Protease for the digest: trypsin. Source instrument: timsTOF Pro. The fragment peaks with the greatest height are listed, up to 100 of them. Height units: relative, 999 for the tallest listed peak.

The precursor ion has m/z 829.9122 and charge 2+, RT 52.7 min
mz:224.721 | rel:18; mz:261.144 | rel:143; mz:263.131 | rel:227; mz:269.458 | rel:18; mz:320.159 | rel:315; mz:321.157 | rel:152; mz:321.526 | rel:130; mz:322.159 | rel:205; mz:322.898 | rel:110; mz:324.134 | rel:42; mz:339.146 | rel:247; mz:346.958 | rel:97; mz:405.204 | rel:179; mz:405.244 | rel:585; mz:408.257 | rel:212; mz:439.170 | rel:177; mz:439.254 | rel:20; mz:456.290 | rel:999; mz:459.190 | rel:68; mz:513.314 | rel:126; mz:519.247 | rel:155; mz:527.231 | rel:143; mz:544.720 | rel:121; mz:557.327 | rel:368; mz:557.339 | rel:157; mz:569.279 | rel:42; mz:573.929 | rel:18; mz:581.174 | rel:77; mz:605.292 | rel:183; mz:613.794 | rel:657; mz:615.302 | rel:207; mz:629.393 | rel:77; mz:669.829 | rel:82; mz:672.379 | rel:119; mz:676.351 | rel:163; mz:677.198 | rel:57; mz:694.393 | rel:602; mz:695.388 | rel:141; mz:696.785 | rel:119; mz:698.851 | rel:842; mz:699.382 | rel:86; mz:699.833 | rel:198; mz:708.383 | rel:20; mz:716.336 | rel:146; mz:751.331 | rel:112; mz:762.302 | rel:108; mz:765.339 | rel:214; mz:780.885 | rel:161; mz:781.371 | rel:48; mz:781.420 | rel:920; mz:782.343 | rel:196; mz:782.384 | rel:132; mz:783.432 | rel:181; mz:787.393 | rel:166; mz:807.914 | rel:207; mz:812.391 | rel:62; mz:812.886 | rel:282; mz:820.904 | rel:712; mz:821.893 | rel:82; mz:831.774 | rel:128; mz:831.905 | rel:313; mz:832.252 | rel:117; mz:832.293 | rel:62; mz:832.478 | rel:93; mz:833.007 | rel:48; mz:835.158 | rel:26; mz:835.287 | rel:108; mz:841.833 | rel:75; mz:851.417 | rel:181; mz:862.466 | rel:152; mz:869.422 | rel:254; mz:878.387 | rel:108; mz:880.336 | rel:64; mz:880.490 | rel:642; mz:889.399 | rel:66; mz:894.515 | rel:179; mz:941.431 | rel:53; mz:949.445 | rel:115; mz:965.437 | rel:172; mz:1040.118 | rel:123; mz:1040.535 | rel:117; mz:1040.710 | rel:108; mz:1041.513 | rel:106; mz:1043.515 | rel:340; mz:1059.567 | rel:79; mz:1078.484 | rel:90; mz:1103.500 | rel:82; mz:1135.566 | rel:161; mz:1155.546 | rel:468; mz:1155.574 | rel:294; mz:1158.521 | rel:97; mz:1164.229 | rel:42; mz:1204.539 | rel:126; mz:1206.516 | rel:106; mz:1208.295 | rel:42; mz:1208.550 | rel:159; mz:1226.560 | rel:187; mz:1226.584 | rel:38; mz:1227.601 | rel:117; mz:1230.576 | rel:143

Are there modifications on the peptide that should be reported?
Yes. To be listed: carbamidomethylation on C7.

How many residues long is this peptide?
15 residues.

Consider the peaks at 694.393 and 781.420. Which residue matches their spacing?
With a residue mass of 87.032, serine (S) matches the gap of 87.027.

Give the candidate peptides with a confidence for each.
VYGIADC[Carbamidomethyl]VSHTPALR [firm]

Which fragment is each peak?
320.159 → b(3)
456.290 → y(4)
557.339 → y(5)
569.279 → y(10)-H2O^2+
605.292 → y(11)-NH3^2+
613.794 → y(11)^2+
694.393 → y(6)
698.851 → y(13)^2+
781.420 → y(7)
820.904 → precursor-H2O^2+
862.466 → y(8)-H2O
878.387 → b(8)
880.490 → y(8)
965.437 → b(9)
1040.535 → y(9)
1155.546 → y(10)
1226.584 → y(11)

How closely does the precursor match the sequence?
The mass error is -8.9 ppm, as the calculated m/z is 829.9196.

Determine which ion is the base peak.
The peak at m/z 456.290 comes from y(4), that is, the last 4 residues (PALR), charge 1+.

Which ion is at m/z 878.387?
m/z 878.387 corresponds to b(8), i.e. the first 8 residues (VYGIADCV), charge 1+.

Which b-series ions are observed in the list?
b3, b8 and b9.